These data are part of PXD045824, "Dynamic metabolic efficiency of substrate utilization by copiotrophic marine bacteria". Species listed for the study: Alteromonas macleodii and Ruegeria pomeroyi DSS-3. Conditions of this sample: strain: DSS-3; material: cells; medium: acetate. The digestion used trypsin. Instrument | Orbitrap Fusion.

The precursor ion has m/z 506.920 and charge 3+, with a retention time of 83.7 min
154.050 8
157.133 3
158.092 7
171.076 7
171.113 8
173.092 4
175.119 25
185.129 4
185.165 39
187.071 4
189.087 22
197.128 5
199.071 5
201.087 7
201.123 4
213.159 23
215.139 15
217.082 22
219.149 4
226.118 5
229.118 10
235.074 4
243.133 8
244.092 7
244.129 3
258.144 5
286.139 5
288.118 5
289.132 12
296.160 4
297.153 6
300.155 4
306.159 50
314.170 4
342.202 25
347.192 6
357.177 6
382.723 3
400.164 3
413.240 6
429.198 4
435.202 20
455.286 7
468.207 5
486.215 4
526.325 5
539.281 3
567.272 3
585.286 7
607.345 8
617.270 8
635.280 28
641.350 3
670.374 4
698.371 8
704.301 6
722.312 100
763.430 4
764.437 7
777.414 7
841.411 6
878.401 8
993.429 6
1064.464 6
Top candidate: IVELADGVSEAEMR
Assignment confidence: very high, 99%
Other contenders: none in contention
Modifications: none
Chemical formula: C63H107N17O24S
Calculated monoisotopic mass: 1517.7396 Da
Protein: 3-oxoadipate CoA-succinyl transferase, beta subunit (dxnH, Q5LNX0)
Protein positions: 186-199
Observed mass: 1517.738 Da
Assigned peaks: 157.133: int LA-CO, 158.092: y1-NH3, 173.092: int EA-CO, 175.119: y1, 185.129: int LA, 185.165: a2, 187.071: int AD, 189.087: int SE-CO, 199.071: int SE-H2O, 201.087: int EA, 201.123: int VE-CO, 213.159: b2, 215.139: int EL-CO, 217.082: int SE, 226.118: int GVS-H2O, 229.118: int VE, 243.133: int EL, 244.092: int ADG, 244.129: int GVS, 288.118: int SEA, 289.132: y2-NH3, 296.160: int ELA-H2O, 300.155: int LAD, 306.159: y2, 314.170: int ELA, 342.202: b3, 357.177: int LADG, 413.240: int VELA, 429.198: int ELAD, 435.202: y3, 455.286: b4, 526.325: b5, 617.270: y5-H2O, 635.280: y5, 641.350: b6, 670.374: a7, 698.371: b7, 704.301: y6-H2O, 722.312: y6, 878.401: y8, 993.429: y9, 1064.464: y10